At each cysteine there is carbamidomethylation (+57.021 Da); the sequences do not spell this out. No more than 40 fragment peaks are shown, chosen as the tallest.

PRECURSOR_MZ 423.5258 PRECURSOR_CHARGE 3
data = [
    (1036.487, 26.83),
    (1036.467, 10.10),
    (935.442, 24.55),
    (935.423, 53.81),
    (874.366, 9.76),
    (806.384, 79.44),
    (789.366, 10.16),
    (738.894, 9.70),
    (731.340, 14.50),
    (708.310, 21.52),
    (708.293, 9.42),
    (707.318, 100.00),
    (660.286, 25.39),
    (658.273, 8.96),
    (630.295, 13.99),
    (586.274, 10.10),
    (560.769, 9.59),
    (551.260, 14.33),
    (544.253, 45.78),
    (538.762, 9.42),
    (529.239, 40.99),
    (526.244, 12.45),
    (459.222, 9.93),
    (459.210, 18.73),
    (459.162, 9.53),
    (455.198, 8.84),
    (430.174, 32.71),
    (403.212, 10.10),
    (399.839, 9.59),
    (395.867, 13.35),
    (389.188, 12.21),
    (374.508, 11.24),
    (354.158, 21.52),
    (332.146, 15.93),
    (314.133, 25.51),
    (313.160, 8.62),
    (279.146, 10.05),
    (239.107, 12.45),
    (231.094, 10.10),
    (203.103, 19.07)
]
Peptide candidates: {"MTTEVYHEMK": "99%"}
Mods: none; Molecular formula: C54H85N13O18S2; Theoretical neutral mass: 1267.5577 Da; Mass error: -1.7 ppm; Backbone bonds with an ion: 5 of 9; From protein: Enolase (eno, A0ABY6HQ76); Position in protein: 187-196; Protein's organism: Candidatus Lokiarchaeum; Neutral mass: 1267.556 Da
Fragment assignments: 707.32 [y5], 806.38 [y6], 935.42 [y7], 544.25 [y4], 529.24 [internal-EVYH], 430.17 [internal-YHE], 1036.49 [y8], 314.13 [internal-TTE-H2O], 354.16 [y5^2+], 203.10 [internal-TT], 459.21 [y7-H2O^2+], 332.15 [internal-TTE], 526.24 [y4-H2O], 389.19 [y3-H2O], 789.37 [y6-NH3]

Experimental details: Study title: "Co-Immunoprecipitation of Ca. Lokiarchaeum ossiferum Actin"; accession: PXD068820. The specimen is from Candidatus Lokiarchaeum ossiferum. Proteolytic enzyme: trypsin. The instrument used was timsTOF HT.